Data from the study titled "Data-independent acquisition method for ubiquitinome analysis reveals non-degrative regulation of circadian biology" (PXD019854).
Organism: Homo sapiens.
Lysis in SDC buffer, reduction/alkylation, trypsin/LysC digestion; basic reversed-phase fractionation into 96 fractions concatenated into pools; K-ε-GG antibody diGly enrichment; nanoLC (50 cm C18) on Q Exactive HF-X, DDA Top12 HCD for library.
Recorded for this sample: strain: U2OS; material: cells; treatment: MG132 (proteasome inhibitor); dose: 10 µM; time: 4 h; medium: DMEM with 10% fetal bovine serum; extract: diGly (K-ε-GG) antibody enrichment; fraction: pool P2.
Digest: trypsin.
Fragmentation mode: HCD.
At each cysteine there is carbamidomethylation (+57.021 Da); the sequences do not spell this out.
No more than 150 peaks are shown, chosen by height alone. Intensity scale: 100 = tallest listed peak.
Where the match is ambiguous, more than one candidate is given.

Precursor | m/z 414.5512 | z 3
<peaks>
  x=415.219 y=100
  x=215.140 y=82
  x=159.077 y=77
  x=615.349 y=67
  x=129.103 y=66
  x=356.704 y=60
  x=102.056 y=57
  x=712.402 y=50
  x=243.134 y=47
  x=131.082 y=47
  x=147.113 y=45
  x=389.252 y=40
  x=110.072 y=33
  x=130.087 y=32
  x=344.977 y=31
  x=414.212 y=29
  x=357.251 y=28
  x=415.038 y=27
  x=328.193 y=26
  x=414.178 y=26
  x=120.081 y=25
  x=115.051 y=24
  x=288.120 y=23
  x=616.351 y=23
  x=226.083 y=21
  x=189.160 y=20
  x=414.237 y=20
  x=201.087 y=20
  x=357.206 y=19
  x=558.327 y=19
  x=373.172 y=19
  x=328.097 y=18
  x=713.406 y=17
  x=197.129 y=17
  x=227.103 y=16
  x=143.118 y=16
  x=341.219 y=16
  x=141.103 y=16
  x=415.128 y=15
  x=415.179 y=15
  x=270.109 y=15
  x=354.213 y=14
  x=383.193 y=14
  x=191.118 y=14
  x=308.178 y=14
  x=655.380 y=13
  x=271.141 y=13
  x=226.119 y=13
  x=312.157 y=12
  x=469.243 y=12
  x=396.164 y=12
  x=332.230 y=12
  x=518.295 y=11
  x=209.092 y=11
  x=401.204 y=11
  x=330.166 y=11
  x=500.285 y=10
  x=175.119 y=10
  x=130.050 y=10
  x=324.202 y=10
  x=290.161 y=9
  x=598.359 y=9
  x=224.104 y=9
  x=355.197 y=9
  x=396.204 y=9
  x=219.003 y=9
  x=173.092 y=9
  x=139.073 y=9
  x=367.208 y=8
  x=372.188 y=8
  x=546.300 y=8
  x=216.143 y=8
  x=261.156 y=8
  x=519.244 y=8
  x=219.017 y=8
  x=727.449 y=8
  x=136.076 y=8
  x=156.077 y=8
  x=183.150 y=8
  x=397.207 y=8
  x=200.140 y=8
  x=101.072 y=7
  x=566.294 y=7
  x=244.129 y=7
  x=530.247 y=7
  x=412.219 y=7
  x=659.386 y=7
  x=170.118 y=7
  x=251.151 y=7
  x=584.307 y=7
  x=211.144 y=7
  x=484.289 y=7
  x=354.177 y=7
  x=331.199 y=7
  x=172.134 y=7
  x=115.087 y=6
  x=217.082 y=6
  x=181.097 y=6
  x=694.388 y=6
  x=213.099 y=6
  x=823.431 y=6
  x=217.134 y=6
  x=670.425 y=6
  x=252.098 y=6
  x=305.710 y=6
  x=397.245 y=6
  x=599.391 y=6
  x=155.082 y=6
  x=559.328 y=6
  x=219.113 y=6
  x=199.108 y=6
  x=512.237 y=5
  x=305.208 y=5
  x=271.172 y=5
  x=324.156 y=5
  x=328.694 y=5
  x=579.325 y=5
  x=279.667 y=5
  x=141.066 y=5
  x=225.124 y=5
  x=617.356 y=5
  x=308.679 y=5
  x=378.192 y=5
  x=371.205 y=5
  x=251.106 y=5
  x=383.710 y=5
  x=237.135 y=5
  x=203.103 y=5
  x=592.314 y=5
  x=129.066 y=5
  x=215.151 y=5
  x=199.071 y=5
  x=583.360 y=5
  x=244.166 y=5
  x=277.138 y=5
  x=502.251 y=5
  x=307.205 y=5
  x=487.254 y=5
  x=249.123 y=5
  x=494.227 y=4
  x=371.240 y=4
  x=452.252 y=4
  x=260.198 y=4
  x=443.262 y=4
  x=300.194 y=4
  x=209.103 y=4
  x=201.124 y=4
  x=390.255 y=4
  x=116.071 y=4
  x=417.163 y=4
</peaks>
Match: LESAEPPEK(gg)K (confidence 99%)
PTMs: a diglycine remnant of ubiquitin on K9
Formula: C53H88N14O20
Calculated mass: 1240.6299 Da
Precursor mass error: +1.5 ppm
Intensity explained: 38%
Bond coverage: 8 of 9
Protein match: AT-rich interactive domain-containing protein 3A (ARID3A, Q99856)
Residues: 453-462
Protein's organism: Homo sapiens
Observed mass: 1240.632 Da
Fragment assignments:
147.113,y1
389.252,y2
518.295,y3
615.349,y4
308.178,y4++
712.402,y5
356.704,y5++
243.134,b2
330.166,b3
401.204,b4
530.247,b5
129.103,y1-H2O
130.087,y1-NH3
371.240,y2-H2O
500.285,y3-H2O
694.388,y5-H2O
823.431,y6-H2O
412.219,y6-H2O++
225.124,b2-H2O
312.157,b3-H2O
383.193,b4-H2O
512.237,b5-H2O
215.140,a2
502.251,a5
270.109,ESA-H2O internal
288.120,ESA internal
324.156,EPP internal
417.163,ESAE internal
469.243,PEK(gg) internal
566.294,PPEK(gg) internal
102.056,E immonium
216.143,a2 isotope
308.679,y4++ isotope
357.206,y5++ isotope
390.255,y2 isotope
616.351,y4 isotope
617.356,y4 2nd isotope
713.406,y5 isotope